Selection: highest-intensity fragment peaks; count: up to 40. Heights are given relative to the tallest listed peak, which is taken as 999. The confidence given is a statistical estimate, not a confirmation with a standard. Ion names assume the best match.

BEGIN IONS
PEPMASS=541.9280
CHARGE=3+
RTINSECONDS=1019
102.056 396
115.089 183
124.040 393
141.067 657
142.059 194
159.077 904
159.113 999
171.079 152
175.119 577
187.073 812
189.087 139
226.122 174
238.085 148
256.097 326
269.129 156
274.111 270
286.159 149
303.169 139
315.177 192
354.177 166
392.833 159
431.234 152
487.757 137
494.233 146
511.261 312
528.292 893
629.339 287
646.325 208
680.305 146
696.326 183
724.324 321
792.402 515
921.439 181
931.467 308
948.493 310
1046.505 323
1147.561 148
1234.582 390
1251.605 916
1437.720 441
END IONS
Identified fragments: 102.056 (immonium E); 159.077 (a2); 171.079 (internal-ST-18); 175.119 (y1); 187.073 (b2); 189.087 (internal-ST); 226.122 (internal-PQ); 256.097 (b3-18); 315.177 (y5^2); 354.177 (internal-PQQ); 431.234 (y3); 511.261 (y4-17); 528.292 (y4); 629.339 (y5); 792.402 (y6); 931.467 (y7-17); 948.493 (y7); 1046.505 (y8-17); 1147.561 (y9-17); 1234.582 (y10-17); 1251.605 (y10); 1437.720 (y12)
Suggested sequence: GESVSTDRYTPQQR (0.99)
Modifications: none | Formula: C66H106N22O26 | Explained intensity: 65% | Protein's organism: Corynebacterium glutamicum | Precursor neutral mass: 1622.762 Da

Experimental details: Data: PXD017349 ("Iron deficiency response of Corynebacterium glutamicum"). The sample was sourced from Corynebacterium glutamicum ATCC 13032. Conditions of this sample: strain: ATCC 13032; genotype: wild type; material: cells; medium: glucose minimal medium; time: late exponential phase; treatment: regular iron; dose: 36 µM iron. The digest was prepared with trypsin. Run on TripleTOF 6600.